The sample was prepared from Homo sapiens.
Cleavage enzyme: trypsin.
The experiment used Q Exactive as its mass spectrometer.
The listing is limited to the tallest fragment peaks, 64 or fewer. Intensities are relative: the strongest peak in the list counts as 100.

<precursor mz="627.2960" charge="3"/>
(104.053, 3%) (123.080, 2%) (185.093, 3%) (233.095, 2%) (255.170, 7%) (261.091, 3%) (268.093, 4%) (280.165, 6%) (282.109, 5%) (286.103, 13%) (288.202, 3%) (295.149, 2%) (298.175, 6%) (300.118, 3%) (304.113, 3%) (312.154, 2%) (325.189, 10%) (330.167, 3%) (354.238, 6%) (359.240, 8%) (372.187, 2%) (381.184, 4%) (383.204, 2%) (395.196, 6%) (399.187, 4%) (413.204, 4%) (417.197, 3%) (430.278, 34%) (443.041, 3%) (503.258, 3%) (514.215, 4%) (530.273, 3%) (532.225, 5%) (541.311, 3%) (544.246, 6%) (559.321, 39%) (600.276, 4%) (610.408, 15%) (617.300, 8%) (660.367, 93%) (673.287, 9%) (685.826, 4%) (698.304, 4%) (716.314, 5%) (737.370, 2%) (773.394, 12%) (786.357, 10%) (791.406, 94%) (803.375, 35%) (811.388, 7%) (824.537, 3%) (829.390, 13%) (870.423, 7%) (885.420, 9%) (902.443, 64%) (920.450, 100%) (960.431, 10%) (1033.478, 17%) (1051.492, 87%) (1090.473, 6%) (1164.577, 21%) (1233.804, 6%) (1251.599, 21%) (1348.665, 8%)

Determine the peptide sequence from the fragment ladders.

Precursor neutral mass is 1878.866 Da (m/z 627.2960, charge state 3+).

Take water plus a proton (19.018) as the start and read the y series from the C-terminus:
y2 288.202: +269.184 = a gap that could be L/I + R
y3 359.240: +71.038 = A
y4 430.278: +71.038 = A
y5 559.321: +129.043 = E
y6 660.367: +101.046 = T
y7 791.406: +131.039 = M
y8 920.450: +129.044 = E
y9 1051.492: +131.042 = M
y10 1164.577: +113.085 = L/I
y11 1251.599: +87.022 = S
y12 1348.665: +97.066 = P
Step from the last y ion to MH+: 531.21 = unidentified residues

b ladder (N-terminus first), start = proton (1.007):
b(n) 304.113: +303.106 = unidentified residues
b(n) 417.197: +113.084 = L/I
b(n) 532.225: +115.028 = D
b(n) 716.314: +184.089 = a gap that could be P + S
b(n) 829.390: +113.076 = L/I
b(n) 960.431: +131.041 = M

Sequence with mass gaps: <303.106>LDPSLMEMTEAA<269.184>. L stands for leucine or isoleucine, which have the same mass.

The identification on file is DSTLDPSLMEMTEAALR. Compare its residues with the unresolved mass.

303.106 Da is DST, whose residues add up to 303.107.
269.184 Da is LR, whose residues add up to 269.185.
Peptide mass: 1878.870 Da (calculated).

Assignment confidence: secure, 99%
Peak identities: M immonium = 104.053 | int PS = 185.093 | int MT = 233.095 | int ME = 261.091 | y5(2+) = 280.165 | int DPS-H2O = 282.109 | b3-H2O = 286.103 | y2 = 288.202 | int PSL = 298.175 | int DPS = 300.118 | b3 = 304.113 | int TLD-H2O = 312.154 | int TLD = 330.167 | y3 = 359.240 | b4-H2O = 399.187 | int LDPS = 413.204 | b4 = 417.197 | y4 = 430.278 | b5-H2O = 514.215 | b5 = 532.225 | y5-H2O = 541.311 | y5 = 559.321 | y11-H2O(2+) = 617.300 | y6 = 660.367 | b7-H2O = 698.304 | b7 = 716.314 | y7-H2O = 773.394 | y7 = 791.406 | b8-H2O = 811.388 | b8 = 829.390 | y8-H2O = 902.443 | y8 = 920.450 | b9 = 960.431 | y9-H2O = 1033.478 | y9 = 1051.492 | y10 = 1164.577 | y11 = 1251.599 | y12 = 1348.665